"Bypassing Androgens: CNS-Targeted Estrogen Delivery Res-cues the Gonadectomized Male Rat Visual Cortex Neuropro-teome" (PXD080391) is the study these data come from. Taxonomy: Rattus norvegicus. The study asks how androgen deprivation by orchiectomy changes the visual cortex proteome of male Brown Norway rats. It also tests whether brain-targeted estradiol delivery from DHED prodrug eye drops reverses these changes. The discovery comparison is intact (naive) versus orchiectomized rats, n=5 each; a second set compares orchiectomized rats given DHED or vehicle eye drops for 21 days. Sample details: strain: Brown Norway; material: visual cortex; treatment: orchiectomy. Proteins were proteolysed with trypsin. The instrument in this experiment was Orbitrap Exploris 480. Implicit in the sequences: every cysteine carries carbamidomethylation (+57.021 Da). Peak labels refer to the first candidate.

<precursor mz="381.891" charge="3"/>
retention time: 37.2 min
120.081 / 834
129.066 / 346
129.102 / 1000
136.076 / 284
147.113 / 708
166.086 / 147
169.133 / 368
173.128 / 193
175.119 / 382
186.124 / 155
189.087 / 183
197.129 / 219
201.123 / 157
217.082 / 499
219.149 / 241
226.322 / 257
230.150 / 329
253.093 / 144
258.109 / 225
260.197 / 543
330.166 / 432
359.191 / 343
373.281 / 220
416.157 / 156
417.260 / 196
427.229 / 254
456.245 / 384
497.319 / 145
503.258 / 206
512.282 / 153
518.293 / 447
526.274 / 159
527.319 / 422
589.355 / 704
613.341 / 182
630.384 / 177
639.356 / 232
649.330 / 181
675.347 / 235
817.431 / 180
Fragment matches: 147.113 (y1); 260.197 (y2); 373.281 (y3); 589.355 (y5); 230.150 (b2); 359.191 (b3); 456.245 (b4); 129.102 (y1-H2O); 330.166 (internal SEL)
Interpretation: TKEPVSELLK (0.99)
Modifications: none
Calculated mass: 1142.6547 Da
Source protein: Cathepsin D (Ctsd, P24268)
Position in protein: 63-72
Taxon: Rattus norvegicus
Residues whose order the peaks leave open: T1-K2, S6-E7